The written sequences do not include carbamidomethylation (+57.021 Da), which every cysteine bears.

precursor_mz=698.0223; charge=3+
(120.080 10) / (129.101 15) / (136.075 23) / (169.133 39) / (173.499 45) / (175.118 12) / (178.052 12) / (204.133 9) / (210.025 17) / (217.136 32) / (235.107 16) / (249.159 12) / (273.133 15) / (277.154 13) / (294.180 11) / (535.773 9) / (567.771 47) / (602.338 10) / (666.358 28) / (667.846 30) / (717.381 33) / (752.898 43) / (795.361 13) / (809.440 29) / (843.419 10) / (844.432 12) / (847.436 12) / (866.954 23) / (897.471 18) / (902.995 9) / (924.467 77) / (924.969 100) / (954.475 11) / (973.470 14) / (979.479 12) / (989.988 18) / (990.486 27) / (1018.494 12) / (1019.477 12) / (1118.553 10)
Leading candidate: LMDDLAVAQRPTDYGGLTR, 99%
Elemental formula: C89H146N26O30S; Error: +1.5 ppm; Explained intensity: 55%; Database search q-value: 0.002; From protein: Steryl-sulfatase (Sts, P50427); Organism: Mus musculus; Residues the ladder does not order: A8-R10, P11-D13, Y14-T18
Interpreted peaks: Imm-Y (136.08), y1 (175.12), a2 (217.14), y6 (666.36), y12^2 (667.85), y13^2 (717.38), y14^2 (752.90), y15^2 (809.44), y16^2 (866.95), y17^2 (924.47), y17^2 13C (924.97), y9 (979.48), y18^2 (989.99), y18^2 13C (990.49), y10-NH3 (1118.55)

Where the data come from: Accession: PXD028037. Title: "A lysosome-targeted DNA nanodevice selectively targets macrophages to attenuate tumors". The sample under study is from Mus musculus. The study asks why tumor-associated macrophages cross-present antigens poorly, linking this to hyperactive lysosomal cysteine protease activity, and tests a lysosome-targeted DNA nanodevice (E64-DNA) that inhibits these proteases in mouse tumor models. Proteomics compared whole-cell lysates of M1 and M2 bone marrow-derived macrophages and sorted M1-like and M2-like tumor-associated macrophages. enzyme=trypsin. Note that the data were acquired on Orbitrap Fusion Lumos with HCD fragmentation.